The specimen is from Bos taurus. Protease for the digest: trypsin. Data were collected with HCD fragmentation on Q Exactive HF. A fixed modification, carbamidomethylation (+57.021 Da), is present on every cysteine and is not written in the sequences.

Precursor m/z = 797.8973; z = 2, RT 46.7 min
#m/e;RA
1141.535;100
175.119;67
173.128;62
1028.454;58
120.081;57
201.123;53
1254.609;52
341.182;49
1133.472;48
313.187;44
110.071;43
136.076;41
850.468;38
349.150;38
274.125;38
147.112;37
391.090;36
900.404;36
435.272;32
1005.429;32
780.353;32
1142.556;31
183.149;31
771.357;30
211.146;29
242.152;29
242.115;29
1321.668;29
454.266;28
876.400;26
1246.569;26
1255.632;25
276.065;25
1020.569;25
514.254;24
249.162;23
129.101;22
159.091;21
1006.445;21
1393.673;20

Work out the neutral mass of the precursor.
1593.780 Da, i.e. (m/z − 1.00728) × 2.

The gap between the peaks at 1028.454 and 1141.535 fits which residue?
Delta = 113.081; match: leucine or isoleucine (L/I) (residue mass 113.084).

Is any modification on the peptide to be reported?
No.

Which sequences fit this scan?
PSGVILQEAADMHAR
Confidence: 0.99

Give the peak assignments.
1141.535 = y10, 175.119 = y1, 1028.454 = y9, 1254.609 = y11, 341.182 = b4, 313.187 = a4, 110.071 = imm H, 900.404 = y8, 771.357 = y7, 242.115 = b3, 454.266 = b5, 514.254 = y4, 1393.673 = y13-NH3

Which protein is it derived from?
Desmoplakin (DSP, E1BKT9), residues 998 to 1012.

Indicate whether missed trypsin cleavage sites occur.
None present.

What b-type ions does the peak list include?
b3, b4 and b5.